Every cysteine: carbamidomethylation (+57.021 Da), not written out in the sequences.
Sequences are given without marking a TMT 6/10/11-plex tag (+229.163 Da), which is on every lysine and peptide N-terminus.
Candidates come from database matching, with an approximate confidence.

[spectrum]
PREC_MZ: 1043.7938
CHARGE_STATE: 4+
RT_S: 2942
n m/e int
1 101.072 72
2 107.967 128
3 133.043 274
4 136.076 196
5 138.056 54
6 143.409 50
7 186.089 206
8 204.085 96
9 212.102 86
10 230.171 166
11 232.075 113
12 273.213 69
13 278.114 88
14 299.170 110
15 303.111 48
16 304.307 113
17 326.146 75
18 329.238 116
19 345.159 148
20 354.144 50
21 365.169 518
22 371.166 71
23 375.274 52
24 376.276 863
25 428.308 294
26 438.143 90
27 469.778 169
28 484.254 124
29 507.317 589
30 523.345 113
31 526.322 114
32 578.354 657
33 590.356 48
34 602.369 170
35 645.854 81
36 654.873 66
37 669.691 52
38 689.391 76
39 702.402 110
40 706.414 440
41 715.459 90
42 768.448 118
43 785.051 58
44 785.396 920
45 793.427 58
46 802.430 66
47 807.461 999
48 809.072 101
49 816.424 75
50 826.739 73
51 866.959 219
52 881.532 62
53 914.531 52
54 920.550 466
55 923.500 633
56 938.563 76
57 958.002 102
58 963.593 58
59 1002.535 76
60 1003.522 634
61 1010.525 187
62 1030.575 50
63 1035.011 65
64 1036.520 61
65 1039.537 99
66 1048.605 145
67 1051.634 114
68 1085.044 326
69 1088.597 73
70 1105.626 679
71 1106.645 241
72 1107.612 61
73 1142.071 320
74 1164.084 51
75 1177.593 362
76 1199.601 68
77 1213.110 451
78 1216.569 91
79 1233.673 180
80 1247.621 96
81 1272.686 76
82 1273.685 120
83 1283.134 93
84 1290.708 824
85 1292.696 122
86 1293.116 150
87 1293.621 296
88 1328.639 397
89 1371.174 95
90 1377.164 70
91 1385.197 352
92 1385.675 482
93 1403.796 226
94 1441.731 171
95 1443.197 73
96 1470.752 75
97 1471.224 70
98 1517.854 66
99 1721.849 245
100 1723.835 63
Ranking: {"VVPENLGLQEGTHELCYNAACALIGQGQLTQAMK": 0.99}
Precursor mass error: +4.6 ppm; Backbone bonds with an ion: 27 of 33; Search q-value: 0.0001; Measured neutral mass: 4171.146 Da
Fragment ions: y5 (807.461); y1 (376.276); y10 (1290.708); y8 (1105.626); y3 (578.354); b16++ (1003.522); b15++ (923.500); y2 (507.317); y6 (920.550); b20++ (1213.110); y4 (706.414); b22++ (1328.639); b19++ (1177.593); b23++ (1385.197); b17++ (1085.044); b18++ (1142.071); b21++ isotope (1293.621); b2 (428.308); C(cam) immonium (133.043); y11 (1403.796); b14++ (866.959); internal-NA (186.089); Y immonium (136.076); y9 (1233.673); b24++ (1441.731); intact tag (230.171); b21++ (1293.116); internal-CAL (345.159); y7 (1048.605); y10-NH3 (1273.685); b5 (768.448); b1 (329.238); b8 (1051.634); internal-AC (232.075); internal-GLQ (299.170); y11++ (702.402); p-NH3++++ (1039.537); internal-CYN (438.143); internal-YN (278.114); y10++ (645.854); b7 (938.563); y17++ (1002.535); y10-H2O (1272.686); y4-NH3 (689.391); y8-NH3 (1088.597); Q immonium (101.072); internal-GQGQ (371.166); b13++ (802.430); b6 (881.532); b13-H2O++ (793.427); y19++ (1164.084); internal-AAC (303.111)

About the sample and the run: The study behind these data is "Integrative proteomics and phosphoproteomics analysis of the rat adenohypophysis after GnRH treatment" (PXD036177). The analysed material came from Rattus norvegicus. For digestion, trypsin was used. Mass spectrometer: Q Exactive HF. Fragmentation method: HCD.